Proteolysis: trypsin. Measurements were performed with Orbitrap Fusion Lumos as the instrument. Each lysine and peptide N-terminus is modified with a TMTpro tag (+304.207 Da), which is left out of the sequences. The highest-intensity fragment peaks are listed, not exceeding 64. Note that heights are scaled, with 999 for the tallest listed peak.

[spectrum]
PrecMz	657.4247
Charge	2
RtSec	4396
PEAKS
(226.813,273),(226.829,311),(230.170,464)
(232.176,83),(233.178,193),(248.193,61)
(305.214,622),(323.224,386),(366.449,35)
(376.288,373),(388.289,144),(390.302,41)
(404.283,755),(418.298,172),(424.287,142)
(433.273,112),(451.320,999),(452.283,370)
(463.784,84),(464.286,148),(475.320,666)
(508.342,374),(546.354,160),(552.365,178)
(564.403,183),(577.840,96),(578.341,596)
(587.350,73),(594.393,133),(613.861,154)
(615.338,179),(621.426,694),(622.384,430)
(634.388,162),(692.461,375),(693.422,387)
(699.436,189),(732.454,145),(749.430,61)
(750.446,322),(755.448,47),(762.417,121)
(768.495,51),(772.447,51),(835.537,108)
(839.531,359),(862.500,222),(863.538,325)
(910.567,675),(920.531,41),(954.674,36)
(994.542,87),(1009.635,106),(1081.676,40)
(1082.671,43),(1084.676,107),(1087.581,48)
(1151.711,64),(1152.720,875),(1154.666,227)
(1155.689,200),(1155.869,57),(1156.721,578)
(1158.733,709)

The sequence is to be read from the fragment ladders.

For the precursor at m/z 657.4247 in charge state 2+, the neutral mass is 1312.835 Da.

y series, C-terminal end first, starting from the mass of water plus a proton (19.018):
y1 451.320: +432.302 = K(+304.21)
y2 564.403: +113.083 = L/I
y3 621.426: +57.023 = G
y4 692.461: +71.035 = A
y5 839.531: +147.070 = F
y6 910.567: +71.036 = A
MH+ minus the last y ion: 403.28 = V with the terminal +304.21

Beginning at a proton (1.007), read the b ions from the N-terminus:
b1 404.283: +403.276 = V with the terminal +304.21
b2 475.320: +71.037 = A
b3 622.384: +147.064 = F
b4 693.422: +71.038 = A
b5 750.446: +57.024 = G
b6 863.538: +113.092 = L/I
Whole peptide (MH+, less water) minus the last b ion: 432.29 = K(+304.21)

The matched sequence, VAFAGLK, has a theoretical mass of 1312.836 Da. Telling L from I takes more than these masses.

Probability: 99%
Annotated peaks: 451.32 y1 +K; 564.40 y2 +L; 621.43 y3 +G; 692.46 y4 +A; 839.53 y5 +F; 910.57 y6 +A; 404.28 b1 +V; 475.32 b2 +A; 622.38 b3 +F; 693.42 b4 +A; 750.45 b5 +G; 863.54 b6 +L; 376.29 a1; 594.39 a3; 835.54 a6; 305.21 tag ion